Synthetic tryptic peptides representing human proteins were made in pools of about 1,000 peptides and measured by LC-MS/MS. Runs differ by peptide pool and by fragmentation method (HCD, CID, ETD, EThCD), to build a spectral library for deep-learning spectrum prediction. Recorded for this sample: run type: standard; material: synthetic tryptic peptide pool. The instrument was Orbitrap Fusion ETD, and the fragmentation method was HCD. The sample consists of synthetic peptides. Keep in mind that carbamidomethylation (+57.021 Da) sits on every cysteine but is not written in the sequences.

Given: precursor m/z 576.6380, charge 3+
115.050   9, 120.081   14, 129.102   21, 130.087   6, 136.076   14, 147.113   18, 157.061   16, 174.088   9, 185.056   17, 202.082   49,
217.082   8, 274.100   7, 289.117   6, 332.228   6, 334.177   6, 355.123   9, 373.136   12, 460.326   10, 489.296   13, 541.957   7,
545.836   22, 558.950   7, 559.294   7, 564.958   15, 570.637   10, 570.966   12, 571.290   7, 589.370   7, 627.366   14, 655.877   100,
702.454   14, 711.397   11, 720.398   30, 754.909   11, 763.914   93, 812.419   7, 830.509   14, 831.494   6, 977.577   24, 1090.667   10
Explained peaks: 655.877 = y11^2+; 763.914 = y13^2+; 202.082 = b2; 720.398 = y12^2+; 977.577 = y8; 545.836 = y9^2+; 129.102 = y1-H2O; 147.113 = y1; 185.056 = b2-NH3; 136.076 = Y immonium; 627.366 = y10^2+; 120.081 = F immonium; 702.454 = y6; 830.509 = y7; 489.296 = y8^2+; 570.966 = precursor-NH3^3+; 711.397 = y12-H2O^2+; 754.909 = y13-H2O^2+; 570.637 = precursor-H2O^3+; 1090.667 = y9; 460.326 = y4; 174.088 = a2; 217.082 = internal SE; 589.370 = y5; 812.419 = y14-NH3^2+; 274.100 = internal SEG; 332.228 = y3; 130.087 = y1-NH3; 334.177 = internal GYL; 289.117 = b3
Best candidate: SNSEGYLFQLEKGKK, 0.99
Formula: C77H122N20O25 | Precursor error: +1.8 ppm | Explained intensity: 86% | Cleavages seen: 12 of 14 | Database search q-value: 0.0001 | Measured neutral mass: 1726.892 Da